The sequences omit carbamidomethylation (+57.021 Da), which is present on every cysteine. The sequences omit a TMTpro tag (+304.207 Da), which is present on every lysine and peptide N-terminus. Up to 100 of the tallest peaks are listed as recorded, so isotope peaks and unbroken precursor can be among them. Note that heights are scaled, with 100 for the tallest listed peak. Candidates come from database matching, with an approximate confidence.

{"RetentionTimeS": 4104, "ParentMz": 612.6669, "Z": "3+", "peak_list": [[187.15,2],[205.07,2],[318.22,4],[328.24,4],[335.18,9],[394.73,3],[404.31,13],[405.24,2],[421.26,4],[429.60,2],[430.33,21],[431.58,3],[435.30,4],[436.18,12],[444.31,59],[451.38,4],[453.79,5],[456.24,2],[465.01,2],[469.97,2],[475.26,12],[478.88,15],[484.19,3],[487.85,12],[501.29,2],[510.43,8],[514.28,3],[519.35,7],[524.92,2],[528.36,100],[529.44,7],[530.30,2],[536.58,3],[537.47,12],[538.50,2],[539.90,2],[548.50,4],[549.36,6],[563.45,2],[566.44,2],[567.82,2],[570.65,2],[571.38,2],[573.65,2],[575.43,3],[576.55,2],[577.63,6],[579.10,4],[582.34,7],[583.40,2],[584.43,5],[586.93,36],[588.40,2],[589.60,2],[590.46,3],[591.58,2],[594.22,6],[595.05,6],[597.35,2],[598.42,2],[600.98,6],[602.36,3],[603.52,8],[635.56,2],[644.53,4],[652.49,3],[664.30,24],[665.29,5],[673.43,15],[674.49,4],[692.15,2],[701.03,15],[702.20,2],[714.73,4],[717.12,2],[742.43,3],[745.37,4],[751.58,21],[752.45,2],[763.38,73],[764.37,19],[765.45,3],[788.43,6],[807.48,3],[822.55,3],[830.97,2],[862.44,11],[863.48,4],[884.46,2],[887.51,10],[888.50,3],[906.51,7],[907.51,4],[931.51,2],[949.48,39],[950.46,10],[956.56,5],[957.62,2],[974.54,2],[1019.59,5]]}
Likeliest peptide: VPTAN(deam)VSVVDLTCR (confident)
Calculated mass: 1834.9783 Da; Precursor mass error: +0.3 ppm; Bond coverage: 12 of 13; Source protein: Glyceraldehyde-3-phosphate dehydrogenase (GAPDH, P04406); Protein positions: 235-248; Species: Homo sapiens; Measured neutral mass: 1834.979 Da; Order taken from the database: C13-R14
Identified fragments: 335.18 [y2], 404.31 [b1], 405.24 [b1 13C], 436.18 [y3], 444.31 [b6(2+)], 475.26 [y8(2+)], 478.88 [b7-H2O(2+)], 487.85 [b7(2+)], 501.29 [b2], 524.92 [y9(2+)], 528.36 [b8-H2O(2+)], 537.47 [b8(2+)], 549.36 [y4], 582.34 [y10(2+)], 586.93 [b9(2+)], 602.36 [b3], 664.30 [y5], 665.29 [y5 13C], 673.43 [b4], 674.49 [b4 13C], 701.03 [b11(2+)], 745.37 [y6-H2O], 751.58 [b12(2+)], 763.38 [y6], 764.37 [y6 13C], 788.43 [b5], 862.44 [y7], 863.48 [y7 13C], 887.51 [b6], 888.50 [b6 13C], 949.48 [y8], 950.46 [y8 13C], 956.56 [b7-H2O], 957.62 [b7-H2O 13C], 974.54 [b7]

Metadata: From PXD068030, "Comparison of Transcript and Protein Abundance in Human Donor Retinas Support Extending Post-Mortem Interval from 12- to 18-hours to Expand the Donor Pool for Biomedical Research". The sample is from Homo sapiens. Recorded for this sample: material: retina (macular punch inferior to fovea); mixed in multiplex: post-mortem interval 12 h and 18 h, 7 donors; fraction: high pH fraction 23% acetonitrile. Digestion protease: trypsin. Instrument: Orbitrap Eclipse, CID. MS2 resolution: low (0.5 m/z tolerance).